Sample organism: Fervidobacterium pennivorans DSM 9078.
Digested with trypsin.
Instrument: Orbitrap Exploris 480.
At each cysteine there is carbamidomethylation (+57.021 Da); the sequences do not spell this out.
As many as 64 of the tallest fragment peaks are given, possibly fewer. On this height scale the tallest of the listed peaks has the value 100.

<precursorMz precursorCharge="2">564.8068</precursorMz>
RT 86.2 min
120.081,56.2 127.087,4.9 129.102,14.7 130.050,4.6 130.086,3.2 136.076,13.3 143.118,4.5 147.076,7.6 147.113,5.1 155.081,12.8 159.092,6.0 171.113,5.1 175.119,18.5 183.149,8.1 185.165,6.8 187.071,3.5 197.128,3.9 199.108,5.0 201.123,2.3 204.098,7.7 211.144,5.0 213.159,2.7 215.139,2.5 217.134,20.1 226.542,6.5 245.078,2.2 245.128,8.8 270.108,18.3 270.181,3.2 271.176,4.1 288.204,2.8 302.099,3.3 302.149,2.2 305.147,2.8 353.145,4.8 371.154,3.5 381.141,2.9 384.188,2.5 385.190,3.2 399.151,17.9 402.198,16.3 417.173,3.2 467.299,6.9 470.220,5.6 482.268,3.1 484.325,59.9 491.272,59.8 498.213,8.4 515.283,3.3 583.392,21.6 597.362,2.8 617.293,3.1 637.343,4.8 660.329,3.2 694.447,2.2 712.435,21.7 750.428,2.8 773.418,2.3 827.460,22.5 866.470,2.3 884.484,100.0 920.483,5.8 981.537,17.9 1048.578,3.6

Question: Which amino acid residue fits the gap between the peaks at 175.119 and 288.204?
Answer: The match is leucine or isoleucine (L/I): gap 113.085, residue mass 113.084.

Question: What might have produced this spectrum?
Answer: FPGDEVPVIR
Conf.: 0.99

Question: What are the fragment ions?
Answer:
120.081: imm(F)
127.087: int PG-CO
155.081: int PG
175.119: y1
185.165: int VI-CO
197.128: int VP
213.159: int VI
217.134: a2
245.078: int DE
245.128: b2
270.108: int PGD
271.176: y2-NH3
288.204: y2
302.099: int GDE
302.149: b3
399.151: int PGDE
417.173: b4
467.299: y4-NH3
482.268: y9-H2O(2+)
484.325: y4
491.272: y9(2+)
583.392: y5
712.435: y6
827.460: y7
866.470: y8-H2O
884.484: y8
981.537: y9